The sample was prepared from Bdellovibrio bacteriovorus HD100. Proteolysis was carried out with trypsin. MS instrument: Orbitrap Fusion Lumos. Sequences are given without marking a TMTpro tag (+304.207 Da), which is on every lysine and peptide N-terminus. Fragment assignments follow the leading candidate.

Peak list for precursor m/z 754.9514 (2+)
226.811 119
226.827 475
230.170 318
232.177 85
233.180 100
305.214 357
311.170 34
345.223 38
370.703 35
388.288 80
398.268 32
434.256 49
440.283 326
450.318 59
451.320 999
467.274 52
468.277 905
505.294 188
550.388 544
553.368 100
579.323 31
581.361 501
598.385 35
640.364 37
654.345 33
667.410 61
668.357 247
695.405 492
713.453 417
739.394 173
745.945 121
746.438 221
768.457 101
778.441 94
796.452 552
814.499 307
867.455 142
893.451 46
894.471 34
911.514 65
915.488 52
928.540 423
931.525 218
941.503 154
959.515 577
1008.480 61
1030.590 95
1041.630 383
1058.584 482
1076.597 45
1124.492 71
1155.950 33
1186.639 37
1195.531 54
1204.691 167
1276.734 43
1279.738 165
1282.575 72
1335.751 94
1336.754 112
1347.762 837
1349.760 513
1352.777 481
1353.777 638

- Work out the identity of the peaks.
    451.320 y1
  550.388 y2
  713.453 y3
  814.499 y4
  928.540 y5
  1041.630 y6
  468.277 b1
  581.361 b2
  695.405 b3
  796.452 b4
  959.515 b5
  1058.584 b6
  911.514 y5-NH3
  778.441 b4-H2O
  941.503 b5-H2O
  440.283 a1
  553.368 a2
  667.410 a3
  768.457 a4
  931.525 a5
  1030.590 a6
  745.945 parent-H2O 2+
  746.438 parent-NH3 2+
  305.214 cleaved tag

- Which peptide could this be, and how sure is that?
  YLNTYVK (99%)
Looks chimeric with: EAYAQLSADDENASFAVR, 3+, precursor 754.37. Ions: y3 345.223, b2 505.294, y5 579.323, b3 668.357, b4 739.394, b5 867.455, y8 893.451, y9 1008.480